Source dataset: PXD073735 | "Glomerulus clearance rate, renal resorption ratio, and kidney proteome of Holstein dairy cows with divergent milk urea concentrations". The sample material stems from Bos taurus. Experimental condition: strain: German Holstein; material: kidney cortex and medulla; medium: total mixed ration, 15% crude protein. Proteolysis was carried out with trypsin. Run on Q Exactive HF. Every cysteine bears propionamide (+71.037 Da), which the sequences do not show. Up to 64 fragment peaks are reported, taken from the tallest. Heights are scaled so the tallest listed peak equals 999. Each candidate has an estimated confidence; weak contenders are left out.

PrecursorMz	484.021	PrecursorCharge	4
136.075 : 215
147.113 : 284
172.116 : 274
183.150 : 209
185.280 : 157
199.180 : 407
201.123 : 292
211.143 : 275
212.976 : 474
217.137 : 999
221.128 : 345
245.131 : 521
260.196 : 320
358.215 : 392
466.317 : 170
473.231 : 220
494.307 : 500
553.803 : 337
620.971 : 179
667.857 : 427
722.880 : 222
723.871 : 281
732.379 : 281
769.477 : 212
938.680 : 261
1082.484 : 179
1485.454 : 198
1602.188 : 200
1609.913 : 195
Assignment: MLLLQDLSSYKFPHLK
ID confidence: 99%
Chemical formula: C91H145N21O23S
Share of listed intensity explained: 52%
Bond coverage: 8 of 15
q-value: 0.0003
Neutral mass: 1932.055 Da
Order taken from the database: M1-L2, L4-Q5, D6-L7, S8-Y10, K11-F12, P13-H14
Peak identities:
136.075 : 215 = immonium Y
147.113 : 284 = y1
172.116 : 274 = ?
183.150 : 209 = ?
185.280 : 157 = ?
199.180 : 407 = ?
201.123 : 292 = int LS
211.143 : 275 = ?
212.976 : 474 = ?
217.137 : 999 = a2
221.128 : 345 = ?
245.131 : 521 = b2
260.196 : 320 = y2
358.215 : 392 = b3
466.317 : 170 = ?
473.231 : 220 = ?
494.307 : 500 = y4
553.803 : 337 = y9^2+
620.971 : 179 = ?
667.857 : 427 = y11^2+
722.880 : 222 = y12-H2O^2+
723.871 : 281 = ?
732.379 : 281 = ?
769.477 : 212 = y6
938.680 : 261 = ?
1082.484 : 179 = ?
1485.454 : 198 = ?
1602.188 : 200 = ?
1609.913 : 195 = ?